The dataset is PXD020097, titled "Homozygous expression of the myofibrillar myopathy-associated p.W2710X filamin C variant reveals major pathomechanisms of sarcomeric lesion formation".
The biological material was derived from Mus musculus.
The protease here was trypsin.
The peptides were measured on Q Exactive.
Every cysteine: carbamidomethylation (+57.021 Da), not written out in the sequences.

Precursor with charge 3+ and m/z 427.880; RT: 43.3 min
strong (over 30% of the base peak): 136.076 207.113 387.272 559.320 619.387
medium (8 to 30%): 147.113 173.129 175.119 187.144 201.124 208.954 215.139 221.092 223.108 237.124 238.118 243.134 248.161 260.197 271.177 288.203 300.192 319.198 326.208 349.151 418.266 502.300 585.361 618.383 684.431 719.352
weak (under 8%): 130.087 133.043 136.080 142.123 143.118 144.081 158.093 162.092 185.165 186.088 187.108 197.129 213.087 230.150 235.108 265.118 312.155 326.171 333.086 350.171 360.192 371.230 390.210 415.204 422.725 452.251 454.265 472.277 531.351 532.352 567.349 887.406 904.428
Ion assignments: 133.043 (C(cam) immonium), 136.076 (Y immonium), 158.093 (y(1)-NH3), 175.119 (y(1)), 187.144 (a(2)), 197.129 (b(2)-H2O), 215.139 (b(2)), 271.177 (y(2)-NH3), 288.203 (y(2)), 333.086 (internal CGD), 349.151 (internal YGQ), 360.192 (b(3)-H2O), 387.272 (y(3)), 415.204 (y(7)-H2O^2), 502.300 (y(4)), 559.320 (y(5)), 719.352 (y(6)), 887.406 (y(8)-NH3), 904.428 (y(8))
Plausible peptides:
1. ITYGQCGDVLR - confident, 99%
Mods: only the fixed ones
Molecular formula: C54H88N16O18S
Bond coverage: 8 of 10
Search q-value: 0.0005